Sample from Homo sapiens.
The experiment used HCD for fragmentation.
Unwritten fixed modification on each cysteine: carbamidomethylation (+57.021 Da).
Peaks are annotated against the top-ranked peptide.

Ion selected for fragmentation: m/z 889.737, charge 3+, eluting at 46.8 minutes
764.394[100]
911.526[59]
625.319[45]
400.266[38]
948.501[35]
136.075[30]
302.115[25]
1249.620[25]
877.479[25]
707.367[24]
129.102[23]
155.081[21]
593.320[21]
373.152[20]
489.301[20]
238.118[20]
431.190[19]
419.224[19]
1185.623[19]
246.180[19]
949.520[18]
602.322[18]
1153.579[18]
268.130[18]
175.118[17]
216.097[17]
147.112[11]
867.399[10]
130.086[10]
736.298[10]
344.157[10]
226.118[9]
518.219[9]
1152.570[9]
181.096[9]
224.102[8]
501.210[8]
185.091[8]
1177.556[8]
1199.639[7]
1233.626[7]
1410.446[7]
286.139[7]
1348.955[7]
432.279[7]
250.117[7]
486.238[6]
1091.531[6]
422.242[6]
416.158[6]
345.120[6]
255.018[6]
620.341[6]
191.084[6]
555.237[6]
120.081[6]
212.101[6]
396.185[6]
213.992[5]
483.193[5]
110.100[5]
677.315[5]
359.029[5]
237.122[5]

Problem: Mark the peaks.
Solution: 129.10 -> y1-H2O+, 130.09 -> y1-NH3+, 136.08 -> imm(Y), 147.11 -> y1+, 155.08 -> internal PG, 185.09 -> b2+, 216.10 -> internal SQ, 246.18 -> y2+, 268.13 -> b3-H2O+, 286.14 -> b3+, 302.12 -> internal PGM(+15.99), 344.16 -> internal SQQ, 373.15 -> internal PGM(+15.99)A, 431.19 -> b4-H2O+, 432.28 -> y4+, 486.24 -> internal PGM(+15.99)AL, 489.30 -> y5+, 518.22 -> b5-H2O+, 593.32 -> y13-CH4SO++, 620.34 -> y6+, 625.32 -> y13++, 707.37 -> y7+, 736.30 -> b7-H2O+, 764.39 -> y8+, 877.48 -> y9+, 1152.57 -> y12+, 1185.62 -> y13-CH4SO+, 1249.62 -> y13+

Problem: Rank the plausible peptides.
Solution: SPTYSMSYSQQGTPGM(+15.99)ALGSMGSVVK
Probability: 0.99

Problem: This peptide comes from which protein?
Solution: Transcription factor SOX-2 (SOX2, P48431), residues 220 to 245.

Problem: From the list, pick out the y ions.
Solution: y1, y2, y4, y5, y6, y7, y8, y9, y12 and y13.

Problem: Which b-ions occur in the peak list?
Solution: b2 and b3.